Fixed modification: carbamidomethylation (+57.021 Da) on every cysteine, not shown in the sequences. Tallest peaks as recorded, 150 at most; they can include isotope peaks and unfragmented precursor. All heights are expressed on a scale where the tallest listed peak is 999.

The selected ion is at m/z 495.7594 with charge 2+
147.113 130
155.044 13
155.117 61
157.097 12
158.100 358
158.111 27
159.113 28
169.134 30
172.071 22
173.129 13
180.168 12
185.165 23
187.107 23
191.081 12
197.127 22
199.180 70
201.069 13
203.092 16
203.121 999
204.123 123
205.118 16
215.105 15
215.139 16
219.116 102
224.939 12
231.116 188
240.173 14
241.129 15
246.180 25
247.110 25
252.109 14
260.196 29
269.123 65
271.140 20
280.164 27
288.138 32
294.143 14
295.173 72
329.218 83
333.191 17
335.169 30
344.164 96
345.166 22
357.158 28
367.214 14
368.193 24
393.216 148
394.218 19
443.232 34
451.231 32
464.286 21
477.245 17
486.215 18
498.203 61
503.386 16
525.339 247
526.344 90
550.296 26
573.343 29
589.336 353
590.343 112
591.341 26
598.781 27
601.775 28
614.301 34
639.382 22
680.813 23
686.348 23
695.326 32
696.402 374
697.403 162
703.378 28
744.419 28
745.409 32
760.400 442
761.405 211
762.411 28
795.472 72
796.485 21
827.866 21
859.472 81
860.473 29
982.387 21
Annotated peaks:
147.113  y1
157.097  int VG
169.134  int PV-CO
172.071  int GN
197.127  int PV
203.121  a2
204.123  a2+i
219.116  int VM(+15.99)-CO
231.116  b2
246.180  y2
247.110  int VM(+15.99)
269.123  int GNP
271.140  int VGN
288.138  b3
295.173  y5^2
329.218  y3-CH4SO
344.164  int PVM(+15.99)
345.166  int PVM(+15.99)+i
368.193  int VGNP
393.216  y3
394.218  y3+i
443.232  int PVM(+15.99)V
525.339  y5-CH4SO
526.344  y5-CH4SO+i
589.336  y5
590.343  y5+i
591.341  y5+2i
639.382  y6-CH4SO
686.348  y6-NH3
696.402  y7-CH4SO
697.403  y7-CH4SO+i
703.378  y6
760.400  y7
761.405  y7+i
762.411  y7+2i
795.472  y8-CH4SO
859.472  y8
860.473  y8+i
Likeliest peptide: MVGNPVM(+15.99)VK (confidence 99%)
PTMs: oxidation on M7; Formula: C42H75N11O12S2; Mass error: +0.4 ppm; Matched intensity: 76%; Backbone bonds with an ion: 7 of 8; Organism: Bdellovibrio bacteriovorus; Precursor neutral mass: 989.504 Da

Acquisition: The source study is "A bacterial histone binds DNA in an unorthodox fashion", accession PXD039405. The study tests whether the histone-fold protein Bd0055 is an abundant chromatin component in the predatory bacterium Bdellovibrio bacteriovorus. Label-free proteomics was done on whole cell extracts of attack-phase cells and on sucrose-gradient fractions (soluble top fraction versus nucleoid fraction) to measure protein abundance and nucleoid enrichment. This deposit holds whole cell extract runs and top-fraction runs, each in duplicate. Experimental condition: organism: Bdellovibrio bacteriovorus; material: cells; extract: whole cell extract; method: Q Exactive, HCD, 120 min gradient. Protein digestion was performed with trypsin. Fragmentation was done with HCD.